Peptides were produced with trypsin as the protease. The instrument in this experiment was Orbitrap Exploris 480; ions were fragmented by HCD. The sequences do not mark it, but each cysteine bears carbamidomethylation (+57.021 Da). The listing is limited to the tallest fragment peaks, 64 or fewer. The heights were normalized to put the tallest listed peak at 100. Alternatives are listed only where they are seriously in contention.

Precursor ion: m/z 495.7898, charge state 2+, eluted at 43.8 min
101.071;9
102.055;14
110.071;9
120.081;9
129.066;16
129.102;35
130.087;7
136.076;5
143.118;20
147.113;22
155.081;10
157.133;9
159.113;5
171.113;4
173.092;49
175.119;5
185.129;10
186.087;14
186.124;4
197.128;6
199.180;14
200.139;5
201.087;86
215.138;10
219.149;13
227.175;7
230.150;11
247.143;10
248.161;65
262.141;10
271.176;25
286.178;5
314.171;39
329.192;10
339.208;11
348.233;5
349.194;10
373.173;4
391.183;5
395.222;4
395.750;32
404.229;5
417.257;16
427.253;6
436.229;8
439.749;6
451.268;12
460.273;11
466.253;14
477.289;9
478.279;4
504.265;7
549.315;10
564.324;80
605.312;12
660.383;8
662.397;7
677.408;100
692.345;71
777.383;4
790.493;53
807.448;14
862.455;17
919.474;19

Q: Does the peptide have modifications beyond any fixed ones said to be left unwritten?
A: No, none to report.

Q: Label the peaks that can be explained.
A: 147.11 [y1], 417.26 [y3], 564.32 [y4], 677.41 [y5], 339.21 [y5^2], 790.49 [y6], 395.75 [y6^2], 460.27 [y7^2], 201.09 [b2], 314.17 [b3], 427.25 [b4], 129.10 [y1-H2O], 130.09 [y1-NH3], 660.38 [y5-NH3], 451.27 [y7-H2O^2], 173.09 [a2], 286.18 [a3], 199.18 [IL-CO internal], 227.18 [IL internal], 102.06 [imm(E)], 120.08 [imm(F)]

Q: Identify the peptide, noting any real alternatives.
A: AEILFNRK
ID confidence: confident, 99%
Probable second peptide in the scan: AGGISTLEDK [z=2] - 129.07 [b2], 186.09 [b3], 262.14 [y2], 391.18 [y3], 504.27 [y4], 605.31 [y5], 692.35 [y6], 862.46 [y8], 919.47 [y9]